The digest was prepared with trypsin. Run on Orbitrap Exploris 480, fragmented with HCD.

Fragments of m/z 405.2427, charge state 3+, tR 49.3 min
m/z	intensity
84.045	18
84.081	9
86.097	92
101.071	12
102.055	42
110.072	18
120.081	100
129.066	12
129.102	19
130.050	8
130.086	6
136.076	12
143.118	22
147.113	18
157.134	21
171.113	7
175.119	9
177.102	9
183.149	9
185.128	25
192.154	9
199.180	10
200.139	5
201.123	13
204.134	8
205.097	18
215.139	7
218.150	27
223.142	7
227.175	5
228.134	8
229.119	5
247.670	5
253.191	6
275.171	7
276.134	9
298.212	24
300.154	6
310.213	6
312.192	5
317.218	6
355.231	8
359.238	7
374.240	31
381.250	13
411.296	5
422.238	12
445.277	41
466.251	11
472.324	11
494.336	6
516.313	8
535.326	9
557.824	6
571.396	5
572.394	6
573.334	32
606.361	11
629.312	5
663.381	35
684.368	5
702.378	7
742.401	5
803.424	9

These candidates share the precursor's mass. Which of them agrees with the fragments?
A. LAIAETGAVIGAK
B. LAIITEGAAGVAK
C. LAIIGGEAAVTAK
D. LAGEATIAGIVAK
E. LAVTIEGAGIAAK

B, LAIITEGAAGVAK.

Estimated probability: 99%
Assignments:
84.045: E-H2O immonium
84.081: K-NH3 immonium
86.097: L/I immonium
101.071: int(GA-CO)
102.055: E immonium
129.066: int(GA)
129.102: y1-H2O
130.086: y1-NH3
143.118: int(VA-CO)
147.113: y1
157.134: a2
171.113: int(VA)
185.128: b2
199.180: int(II-CO)
200.139: y2-H2O
201.123: y2-NH3
215.139: int(IT)
218.150: y2
223.142: y5^2
227.175: int(II)
228.134: int(AGV)
298.212: b3
317.218: y3
374.240: y4
411.296: b4
445.277: y5
494.336: b5-H2O
516.313: y6
573.334: y7
684.368: y8-H2O
702.378: y8
803.424: y9
Further peaks fit a co-eluting peptide: FGALFAGK, 2+, precursor 405.73. Ions: y2 204.134, b2 205.097, y3 275.171, b3 276.134, y4 422.238, y5 535.326, y6 606.361, y7 663.381